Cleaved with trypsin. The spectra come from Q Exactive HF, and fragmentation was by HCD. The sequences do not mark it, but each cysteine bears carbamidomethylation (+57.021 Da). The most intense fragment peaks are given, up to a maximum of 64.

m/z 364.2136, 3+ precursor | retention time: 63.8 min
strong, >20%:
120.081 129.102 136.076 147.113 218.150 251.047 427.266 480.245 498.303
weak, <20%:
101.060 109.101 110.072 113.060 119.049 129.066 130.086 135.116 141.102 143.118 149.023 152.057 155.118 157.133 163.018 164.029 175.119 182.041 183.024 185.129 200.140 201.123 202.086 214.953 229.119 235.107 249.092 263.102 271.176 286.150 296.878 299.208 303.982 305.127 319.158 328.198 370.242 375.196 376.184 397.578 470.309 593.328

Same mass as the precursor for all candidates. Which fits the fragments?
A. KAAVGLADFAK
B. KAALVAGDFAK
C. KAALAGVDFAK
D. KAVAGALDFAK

It's D: KAVAGALDFAK. Per candidate, the matched b and y ions number 7 for A, 5 for B, 5 for C and 9 for D.

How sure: secure
Matched peaks:
147.113 y1
218.150 y2
480.245 y4
593.328 y5
200.140 b2
299.208 b3
370.242 b4
427.266 b5
498.303 b6
129.102 y1-H2O
130.086 y1-NH3
201.123 y2-NH3
141.102 b3-H2O++
470.309 a6
129.066 int(AG)
157.133 int(AL-CO)
185.129 int(AL)
229.119 int(LD)
235.107 int(DF-CO)
263.102 int(DF)
376.184 int(LDF)
120.081 immonium F